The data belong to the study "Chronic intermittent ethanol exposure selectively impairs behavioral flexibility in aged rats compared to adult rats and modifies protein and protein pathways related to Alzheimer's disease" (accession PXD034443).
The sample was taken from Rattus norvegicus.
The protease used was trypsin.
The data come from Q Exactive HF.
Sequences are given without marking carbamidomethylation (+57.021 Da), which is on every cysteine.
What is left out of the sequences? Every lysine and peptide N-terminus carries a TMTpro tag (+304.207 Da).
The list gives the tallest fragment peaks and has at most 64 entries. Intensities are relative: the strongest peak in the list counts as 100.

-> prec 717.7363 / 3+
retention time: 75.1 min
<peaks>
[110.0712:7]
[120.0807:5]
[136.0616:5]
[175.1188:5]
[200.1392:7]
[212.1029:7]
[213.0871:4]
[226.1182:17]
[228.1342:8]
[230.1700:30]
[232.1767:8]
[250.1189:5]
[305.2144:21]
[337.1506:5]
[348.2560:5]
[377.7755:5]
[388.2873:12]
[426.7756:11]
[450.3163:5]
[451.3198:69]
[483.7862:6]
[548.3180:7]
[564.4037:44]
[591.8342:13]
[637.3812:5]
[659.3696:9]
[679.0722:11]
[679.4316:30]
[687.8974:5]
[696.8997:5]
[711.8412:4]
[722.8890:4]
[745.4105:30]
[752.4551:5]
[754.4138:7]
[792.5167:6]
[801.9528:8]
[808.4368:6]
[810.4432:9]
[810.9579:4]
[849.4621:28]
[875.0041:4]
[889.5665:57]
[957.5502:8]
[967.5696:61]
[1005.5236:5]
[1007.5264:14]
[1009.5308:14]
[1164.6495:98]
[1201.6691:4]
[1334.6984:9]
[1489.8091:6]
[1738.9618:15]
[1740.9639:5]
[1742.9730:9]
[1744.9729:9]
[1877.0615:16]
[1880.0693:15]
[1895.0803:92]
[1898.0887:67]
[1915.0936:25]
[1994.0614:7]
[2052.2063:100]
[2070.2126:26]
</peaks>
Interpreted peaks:
mz,ion
451.3198,y1 +K
564.4037,y2 +I
679.4316,y3 +D
792.5167,y4 +L
889.5665,y5 +P
426.7756,b2(2+) +KD
967.5696,b3 +D
548.3180,b4(2+) +Q
1201.6691,y8-H3PO4
1164.6495,b5-H3PO4
687.8974,b7-H3PO4(2+)
1489.8091,b8-H3PO4
745.4105,b8-H3PO4(2+)
801.9528,b9-H3PO4(2+)
305.2144,tag ion
Candidate: KDDQS[Phospho]PLDIK [99%]
Formula: C73[13C]21H159N16[15N]6O31P
Error: +3.0 ppm
Matched intensity: 40%
Bonds covered: 8 of 9
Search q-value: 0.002
Source protein: Microtubule-associated protein 2 (Map2, P15146)
Precursor neutral mass: 2150.187 Da
Order taken from the database: K1-D2